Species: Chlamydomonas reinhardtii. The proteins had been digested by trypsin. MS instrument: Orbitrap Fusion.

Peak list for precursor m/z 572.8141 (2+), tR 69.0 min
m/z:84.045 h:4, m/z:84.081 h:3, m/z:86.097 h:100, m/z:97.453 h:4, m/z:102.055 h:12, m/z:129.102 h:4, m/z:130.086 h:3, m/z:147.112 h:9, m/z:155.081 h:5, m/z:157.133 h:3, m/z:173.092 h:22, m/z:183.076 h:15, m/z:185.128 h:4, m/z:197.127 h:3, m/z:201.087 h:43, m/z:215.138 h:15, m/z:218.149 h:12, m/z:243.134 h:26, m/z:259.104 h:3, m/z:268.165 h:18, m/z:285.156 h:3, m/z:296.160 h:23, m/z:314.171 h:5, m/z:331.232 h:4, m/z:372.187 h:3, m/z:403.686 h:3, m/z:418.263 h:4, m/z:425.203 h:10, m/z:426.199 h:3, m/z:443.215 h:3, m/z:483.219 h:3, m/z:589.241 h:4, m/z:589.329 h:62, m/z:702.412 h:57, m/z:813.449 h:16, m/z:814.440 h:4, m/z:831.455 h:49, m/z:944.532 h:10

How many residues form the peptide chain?
11 residues.

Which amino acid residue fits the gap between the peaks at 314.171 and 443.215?
The residue matching the gap of 129.044 is glutamate (E), residue mass 129.043.

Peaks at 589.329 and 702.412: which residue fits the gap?
Difference 113.083, in line with leucine or isoleucine (L/I) (residue mass 113.084).

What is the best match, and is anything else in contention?
  EAIELGNSLAK, almost certain, 99%

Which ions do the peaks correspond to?
| m/z | ion |
|---|---|
| 147.112 | y1+ |
| 218.149 | y2+ |
| 331.232 | y3+ |
| 418.263 | y4+ |
| 589.329 | y6+ |
| 702.412 | y7+ |
| 831.455 | y8+ |
| 944.532 | y9+ |
| 201.087 | b2+ |
| 314.171 | b3+ |
| 443.215 | b4+ |
| 129.102 | y1-H2O+ |
| 130.086 | y1-NH3+ |
| 813.449 | y8-H2O+ |
| 814.440 | y8-NH3+ |
| 183.076 | b2-H2O+ |
| 296.160 | b3-H2O+ |
| 425.203 | b4-H2O+ |
| 102.055 | a1+ |
| 173.092 | a2+ |
| 157.133 | AI-CO internal |
| 185.128 | AI internal |
| 215.138 | IE-CO internal |
| 243.134 | IE internal |
| 259.104 | GNS internal |
| 285.156 | LGN internal |
| 372.187 | LGNS internal |
| 84.045 | imm E-H2O |
| 84.081 | imm K-NH3 |
| 86.097 | imm L/I |

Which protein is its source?
Uncharacterized protein (CHLRE_12g553678v5, A0A2K3D738), residues 67 to 77.

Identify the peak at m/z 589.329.
m/z 589.329 is y6+: the last 6 residues (GNSLAK), charge 1+.

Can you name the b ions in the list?
b2, b3 and b4.